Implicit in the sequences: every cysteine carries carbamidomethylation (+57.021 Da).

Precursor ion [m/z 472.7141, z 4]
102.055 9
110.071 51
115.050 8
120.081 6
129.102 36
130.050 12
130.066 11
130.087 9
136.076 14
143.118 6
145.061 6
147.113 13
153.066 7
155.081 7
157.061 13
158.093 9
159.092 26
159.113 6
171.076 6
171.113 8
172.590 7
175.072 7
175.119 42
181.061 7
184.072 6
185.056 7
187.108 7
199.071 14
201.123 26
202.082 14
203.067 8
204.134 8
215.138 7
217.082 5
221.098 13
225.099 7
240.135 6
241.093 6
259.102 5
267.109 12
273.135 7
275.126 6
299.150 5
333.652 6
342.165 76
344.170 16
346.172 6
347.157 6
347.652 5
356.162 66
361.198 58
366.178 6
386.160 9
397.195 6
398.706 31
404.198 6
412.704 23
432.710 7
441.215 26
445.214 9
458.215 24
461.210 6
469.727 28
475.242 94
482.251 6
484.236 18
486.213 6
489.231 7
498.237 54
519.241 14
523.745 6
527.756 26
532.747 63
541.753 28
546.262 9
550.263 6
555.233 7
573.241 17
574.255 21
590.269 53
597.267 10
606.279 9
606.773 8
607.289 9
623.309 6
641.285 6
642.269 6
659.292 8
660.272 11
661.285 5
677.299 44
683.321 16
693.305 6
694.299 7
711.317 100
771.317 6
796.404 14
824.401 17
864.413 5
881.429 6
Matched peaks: y(1) 175.12, y(2) 361.20, y(3) 475.24, y(4) 590.27, y(5) 677.30, b(2) 202.08, b(4) 445.21, b(5) 574.26, b(6) 711.32, b(6)(2+) 356.16, b(7) 824.40, b(7)(2+) 412.70, b(8) 881.43, b(8)(2+) 441.22, b(9)(2+) 469.73, b(10)(2+) 498.24, b(11)(2+) 541.75, b(12)(2+) 606.28, y(1)-17 158.09, y(2)-17 344.17, y(2)-17(2+) 172.59, y(3)-17 458.22, y(4)-17 573.24, y(5)-18 659.29, y(5)-17 660.27, b(2)-18 184.07, b(2)-17 185.06, b(6)-18 693.31, b(6)-18(2+) 347.16, b(6)-17(2+) 347.65, b(9)-17(2+) 461.21, b(10)-18(2+) 489.23, b(11)-18(2+) 532.75, b(12)-18(2+) 597.27, a(5) 546.26, a(6) 683.32, a(7) 796.40, int(GG) 115.05, int(LG-28) 143.12, int(GS) 145.06, int(LG) 171.11, int(SD-28) 175.07, int(SE-18) 199.07, int(SD) 203.07, int(SE) 217.08, int(GGGS) 259.10, int(EH) 267.11, imm(E) 102.06, imm(H) 110.07, imm(W) 159.09
Candidate sequences:
* SNSREHLGGGSESDNWR	0.99
Chemical formula: C75H114N28O30; Monoisotopic mass: 1886.8256 Da; Intensity explained: 67%; Cleavages seen: 14 of 16; Residues whose order the peaks leave open: S1-N2, S3-R4

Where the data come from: Sample conditions: run type: standard. Fragmentation | HCD. The peptides are synthetic standards.